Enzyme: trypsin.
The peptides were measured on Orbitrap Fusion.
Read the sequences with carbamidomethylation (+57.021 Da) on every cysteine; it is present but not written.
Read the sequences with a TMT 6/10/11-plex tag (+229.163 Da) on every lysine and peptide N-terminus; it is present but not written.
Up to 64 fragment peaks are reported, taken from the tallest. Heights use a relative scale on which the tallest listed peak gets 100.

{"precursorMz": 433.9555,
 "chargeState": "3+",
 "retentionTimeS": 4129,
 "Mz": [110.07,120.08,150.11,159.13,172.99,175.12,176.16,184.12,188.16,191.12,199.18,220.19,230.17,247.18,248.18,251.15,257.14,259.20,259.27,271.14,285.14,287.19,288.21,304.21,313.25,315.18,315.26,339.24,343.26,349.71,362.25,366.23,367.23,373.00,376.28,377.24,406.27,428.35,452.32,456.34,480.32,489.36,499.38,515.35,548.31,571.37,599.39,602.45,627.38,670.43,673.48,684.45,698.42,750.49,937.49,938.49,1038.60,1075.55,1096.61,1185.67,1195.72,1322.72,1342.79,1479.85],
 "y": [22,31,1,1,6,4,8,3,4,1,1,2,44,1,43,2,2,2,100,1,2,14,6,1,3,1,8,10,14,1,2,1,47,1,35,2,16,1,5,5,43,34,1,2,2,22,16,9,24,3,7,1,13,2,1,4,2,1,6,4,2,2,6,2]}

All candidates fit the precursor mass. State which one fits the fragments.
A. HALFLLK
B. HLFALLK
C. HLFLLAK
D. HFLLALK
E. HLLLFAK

B fits best.

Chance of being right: 99%
Peaks accounted for:
mz,ion
110.07,Imm-H
120.08,Imm-F
184.12,b1^2+
230.17,intact tag
339.24,a1
349.71,b4^2+
367.23,b1
376.28,y1
452.32,a2
480.32,b2
489.36,y2
599.39,a3
602.45,y3
627.38,b3
670.43,a4
673.48,y4
698.42,b4